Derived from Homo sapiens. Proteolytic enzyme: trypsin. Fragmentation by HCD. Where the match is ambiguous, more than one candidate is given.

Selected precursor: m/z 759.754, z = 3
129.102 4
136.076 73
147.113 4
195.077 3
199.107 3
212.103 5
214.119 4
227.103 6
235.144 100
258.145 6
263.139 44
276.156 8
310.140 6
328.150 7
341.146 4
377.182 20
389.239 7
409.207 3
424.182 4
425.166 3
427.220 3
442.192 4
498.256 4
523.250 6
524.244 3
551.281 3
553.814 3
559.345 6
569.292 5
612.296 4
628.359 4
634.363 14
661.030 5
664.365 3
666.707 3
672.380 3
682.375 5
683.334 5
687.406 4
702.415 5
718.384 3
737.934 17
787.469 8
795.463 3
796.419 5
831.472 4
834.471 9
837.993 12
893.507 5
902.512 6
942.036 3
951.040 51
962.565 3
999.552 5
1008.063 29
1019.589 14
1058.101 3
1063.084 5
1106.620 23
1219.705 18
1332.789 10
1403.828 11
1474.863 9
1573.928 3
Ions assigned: y1 +K 147.11, y2 +E 276.16, y3 +I 389.24, y5 +GL 559.35, y6 +Q 687.41, y7 +F 834.47, y8 +K 962.57, y9 +G 1019.59, y10 +S 1106.62, y10²⁺ 553.81, y11 +L 1219.71, y12 +L 1332.79, y13 +A 1403.83, y13²⁺ 702.42, y14 +A 1474.86, y14²⁺ 737.93, y15 +V 1573.93, y15²⁺ 787.47, y16²⁺ +T 837.99, y17²⁺ +E 902.51, y18²⁺ +P 951.04, y18³⁺ 634.36, y19²⁺ +N 1008.06, y19³⁺ 672.38, b2 +YV 263.14, b3 +N 377.18, y1-H2O 129.10, y2-H2O 258.15, y17-H2O²⁺ 893.51, y18-H2O²⁺ 942.04, y19-NH3²⁺ 999.55, a2 235.14, internal-PE-CO 199.11, internal-NP 212.10, internal-VN 214.12, internal-PE 227.10, internal-PET-H2O 310.14, internal-PET 328.15, internal-NPE 341.15, internal-PETV 427.22, internal-NPET 442.19, internal-PETVA 498.26, internal-PETVAA 569.29, imm(Y) 136.08
Call: YVNPETVAALLSGKFQGLIEK
Certainty: confident, 99%
PTMs: none | Chemical formula: C105H169N25O31 | Backbone bonds with an ion: 18 of 20 | Organism: Homo sapiens | Neutral mass: 2276.240 Da